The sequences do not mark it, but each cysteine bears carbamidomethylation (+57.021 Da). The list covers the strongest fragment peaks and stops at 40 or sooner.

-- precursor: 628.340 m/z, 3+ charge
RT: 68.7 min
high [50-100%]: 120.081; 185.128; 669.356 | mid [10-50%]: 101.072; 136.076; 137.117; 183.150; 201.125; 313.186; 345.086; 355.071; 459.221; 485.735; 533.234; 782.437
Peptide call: M[Oxidation]SQVAPSLSALIGEAVGAR[Label:13C(6)15N(4)] (high, 85%); or none of these (very low, 15%)
Molecular formula: C73[13C]6H137N19[15N]4O27S
Theoretical neutral mass: 1881.9858 Da
Share of listed intensity explained: 58%
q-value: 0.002
Observed mass: 1881.998 Da
What each peak is: 101.072 [immonium Q], 185.128 [y1], 201.125 [internal SL], 313.186 [y3], 533.234 [b5], 669.356 [y7], 782.437 [y8]

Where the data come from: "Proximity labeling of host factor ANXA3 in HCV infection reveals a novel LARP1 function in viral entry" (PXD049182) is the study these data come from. The study looks for host proteins near annexin A3 (ANXA3) in hepatitis C virus-infected hepatoma cells, using BioID2 proximity labeling with SILAC quantification. ANXA3-BioID2 or BioID2-only cells, HCV-infected or uninfected, were biotin-labeled. The sample: organism: Homo sapiens; hepatitis C virus; strain: Huh7.5; material: cell lysate streptavidin pull-down; extract: biotinylated proteins, streptavidin enrichment, in-gel trypsin digest. The digest was prepared with trypsin. Which instrument and fragmentation? Q Exactive and HCD.